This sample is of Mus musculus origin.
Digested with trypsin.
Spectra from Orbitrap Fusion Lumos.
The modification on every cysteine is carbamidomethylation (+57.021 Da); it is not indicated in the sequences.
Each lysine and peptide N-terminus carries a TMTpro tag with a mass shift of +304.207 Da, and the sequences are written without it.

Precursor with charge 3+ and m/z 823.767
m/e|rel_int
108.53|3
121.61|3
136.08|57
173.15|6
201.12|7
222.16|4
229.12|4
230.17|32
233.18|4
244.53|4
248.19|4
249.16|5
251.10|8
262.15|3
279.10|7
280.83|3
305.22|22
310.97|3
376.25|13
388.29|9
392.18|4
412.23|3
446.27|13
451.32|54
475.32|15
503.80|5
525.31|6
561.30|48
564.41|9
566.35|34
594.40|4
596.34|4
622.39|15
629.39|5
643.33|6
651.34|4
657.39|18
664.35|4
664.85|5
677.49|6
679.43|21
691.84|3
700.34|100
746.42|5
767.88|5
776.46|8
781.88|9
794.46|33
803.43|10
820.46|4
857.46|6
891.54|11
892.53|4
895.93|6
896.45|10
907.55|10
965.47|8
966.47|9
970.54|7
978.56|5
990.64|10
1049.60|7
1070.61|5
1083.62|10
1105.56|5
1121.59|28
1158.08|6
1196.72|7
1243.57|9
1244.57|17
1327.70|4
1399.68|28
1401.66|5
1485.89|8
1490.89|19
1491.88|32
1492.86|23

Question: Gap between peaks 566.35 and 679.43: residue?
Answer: Delta = 113.08; match: leucine or isoleucine (L/I) (residue mass 113.08).

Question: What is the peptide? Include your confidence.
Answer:
#1 RASGSGVSDYDYLDLDK (very strong)

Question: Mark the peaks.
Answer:
- 136.08: Y immonium
- 201.12: internal-LD-CO
- 229.12: internal-LD
- 251.10: internal-DY-CO
- 279.10: internal-DY
- 305.22: whole tag
- 392.18: internal-DYL
- 451.32: y1+
- 561.30: b9++
- 566.35: y2+
- 679.43: y3+
- 691.84: b11-NH3++
- 700.34: b11++
- 746.42: b5-NH3+
- 776.46: y4-H2O+
- 781.88: b12++
- 794.46: y4+
- 803.43: b6-NH3+
- 820.46: b6+
- 895.93: b14++
- 907.55: y5+
- 1070.61: y6+
- 1121.59: b9+
- 1399.68: b11+

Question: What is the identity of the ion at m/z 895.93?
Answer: The peak at m/z 895.93 is the ion b14++, which here means the first 14 residues (RASGSGVSDYDYLD), charge 2+.

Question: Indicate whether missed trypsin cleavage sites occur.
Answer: Missed after R1; count 1.